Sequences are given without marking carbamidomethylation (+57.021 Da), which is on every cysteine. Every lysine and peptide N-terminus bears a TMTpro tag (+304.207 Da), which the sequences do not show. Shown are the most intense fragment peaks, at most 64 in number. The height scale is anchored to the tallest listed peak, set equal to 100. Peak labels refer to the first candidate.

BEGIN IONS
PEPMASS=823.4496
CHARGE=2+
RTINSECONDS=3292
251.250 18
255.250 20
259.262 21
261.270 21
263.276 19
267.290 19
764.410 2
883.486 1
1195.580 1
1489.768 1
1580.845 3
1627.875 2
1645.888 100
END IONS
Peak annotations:
764.410,b5
1195.580,b9
1645.888,prec
Sequence: GSSIDSSEQK
Confidence: 60%
Lower-ranked matches: another sequence or form (confidence 40%)
Neutral mass: 1644.885 Da

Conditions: Sample: Cricetulus griseus. Sample details: run type: fraction series; strain: CHO-K1 GS; material: cells; extract: tryptic peptides, high pH reversed-phase fraction; fraction: fraction 2. Digested with trypsin. Spectra were acquired on timsTOF Pro.